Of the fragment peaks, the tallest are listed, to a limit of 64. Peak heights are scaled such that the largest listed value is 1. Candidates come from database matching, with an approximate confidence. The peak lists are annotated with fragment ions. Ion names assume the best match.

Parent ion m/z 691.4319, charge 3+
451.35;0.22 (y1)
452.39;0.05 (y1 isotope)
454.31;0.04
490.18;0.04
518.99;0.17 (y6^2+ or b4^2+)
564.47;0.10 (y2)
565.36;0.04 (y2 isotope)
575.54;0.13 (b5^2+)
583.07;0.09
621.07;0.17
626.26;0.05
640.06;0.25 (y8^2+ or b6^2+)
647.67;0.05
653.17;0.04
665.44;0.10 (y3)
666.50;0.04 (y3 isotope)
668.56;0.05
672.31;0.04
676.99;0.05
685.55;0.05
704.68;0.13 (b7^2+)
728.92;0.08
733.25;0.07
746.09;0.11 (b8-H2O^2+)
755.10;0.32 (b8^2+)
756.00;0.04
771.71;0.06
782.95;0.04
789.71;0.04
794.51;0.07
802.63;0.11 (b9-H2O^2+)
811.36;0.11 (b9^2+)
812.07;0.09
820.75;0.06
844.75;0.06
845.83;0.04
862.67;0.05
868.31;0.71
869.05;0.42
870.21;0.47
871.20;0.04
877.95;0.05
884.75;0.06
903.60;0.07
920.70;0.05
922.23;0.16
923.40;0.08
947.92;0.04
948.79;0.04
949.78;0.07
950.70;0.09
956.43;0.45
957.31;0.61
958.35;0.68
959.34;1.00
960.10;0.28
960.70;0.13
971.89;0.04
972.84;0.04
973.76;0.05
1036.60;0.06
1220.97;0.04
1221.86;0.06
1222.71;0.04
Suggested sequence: [+304.2071]-GK[+304.2071]IELEETIK[+304.2071] (very high, 99%)
PTMs: a TMTpro tag on the N-terminus, a TMTpro tag on K2 and a TMTpro tag on K10
Elemental formula: C75[13C]21H165N15[15N]6O27
Bonds covered: 4 of 9
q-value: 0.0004
Species: Homo sapiens
Neutral mass: 2071.274 Da

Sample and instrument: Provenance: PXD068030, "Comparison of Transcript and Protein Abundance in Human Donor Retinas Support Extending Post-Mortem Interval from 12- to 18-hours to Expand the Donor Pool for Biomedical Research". Taxonomy: Homo sapiens. enzyme=trypsin. Fragment spectra were generated by CID and measured on Orbitrap Eclipse. Fragment masses are of low resolution, good to about 0.5 m/z.